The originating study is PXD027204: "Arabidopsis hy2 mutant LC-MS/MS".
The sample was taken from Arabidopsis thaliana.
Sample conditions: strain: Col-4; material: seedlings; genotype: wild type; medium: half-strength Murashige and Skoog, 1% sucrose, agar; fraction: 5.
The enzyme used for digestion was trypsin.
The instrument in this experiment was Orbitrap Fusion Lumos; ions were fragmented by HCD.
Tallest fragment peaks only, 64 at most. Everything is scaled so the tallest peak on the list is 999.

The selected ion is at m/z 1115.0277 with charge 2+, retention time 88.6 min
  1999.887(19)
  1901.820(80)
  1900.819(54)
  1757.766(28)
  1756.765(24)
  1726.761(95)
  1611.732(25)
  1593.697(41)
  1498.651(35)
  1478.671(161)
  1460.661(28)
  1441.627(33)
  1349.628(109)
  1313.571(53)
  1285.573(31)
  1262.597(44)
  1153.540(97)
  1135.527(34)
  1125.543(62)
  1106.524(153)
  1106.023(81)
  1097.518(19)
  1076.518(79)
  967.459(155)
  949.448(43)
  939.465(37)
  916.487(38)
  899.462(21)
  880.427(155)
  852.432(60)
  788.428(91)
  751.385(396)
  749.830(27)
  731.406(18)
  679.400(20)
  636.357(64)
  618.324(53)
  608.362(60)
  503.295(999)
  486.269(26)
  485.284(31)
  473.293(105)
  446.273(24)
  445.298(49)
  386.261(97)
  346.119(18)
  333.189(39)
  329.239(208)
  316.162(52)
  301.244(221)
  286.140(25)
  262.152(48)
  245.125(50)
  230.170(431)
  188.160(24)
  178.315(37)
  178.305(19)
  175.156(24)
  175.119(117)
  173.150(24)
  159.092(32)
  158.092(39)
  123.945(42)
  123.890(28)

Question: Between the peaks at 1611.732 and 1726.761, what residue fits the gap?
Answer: gap=115.029; residue=aspartate (D); residue mass=115.027

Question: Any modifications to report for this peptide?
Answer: Yes, as follows: a TMT 6/10/11-plex tag on the N-terminus and carbamidomethylation on C9.

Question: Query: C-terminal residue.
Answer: It is arginine (R).

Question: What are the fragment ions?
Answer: 175.119 y1 | 262.152 y2 | 333.189 y3 | 446.273 y4 | 503.295 y5 | 618.324 y6 | 731.406 y7 | 788.428 y8 | 916.487 y9 | 1076.518 y10 | 1262.597 y11 | 1349.628 y12 | 1478.671 y13 | 1593.697 y14 | 1756.765 y15 | 1900.819 y17 | 329.239 b1 | 386.261 b2 | 473.293 b3 | 636.357 b4 | 751.385 b5 | 880.427 b6 | 967.459 b7 | 1153.540 b8 | 1313.571 b9 | 1441.627 b10 | 1498.651 b11 | 1611.732 b12 | 1726.761 b13 | 158.092 y1-NH3 | 245.125 y2-NH3 | 316.162 y3-NH3 | 485.284 y5-H2O | 486.269 y5-NH3 | 899.462 y9-NH3 | 1460.661 y13-H2O | 949.448 b7-H2O | 1135.527 b8-H2O | 301.244 a1 | 445.298 a3 | 608.362 a4 | 852.432 a6 | 939.465 a7 | 1125.543 a8 | 1285.573 a9 | 1106.023 precursor-H2O^2+ | 1106.524 precursor-NH3^2+ | 286.140 internal GLD | 346.119 internal C[+57.0215]QG | 159.092 imm. W | 230.170 intact tag | 1757.766 y15 13C | 1901.820 y17 13C

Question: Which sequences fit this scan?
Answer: [+229.1629]-VGSYDESWC[+57.0215]QGLDGLASR [0.99]

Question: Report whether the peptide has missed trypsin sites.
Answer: Missed sites: 0.

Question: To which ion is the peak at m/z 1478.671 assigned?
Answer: At m/z 1478.671: y13, corresponding to the last 13 residues (ESWCQGLDGLASR), charge 1+.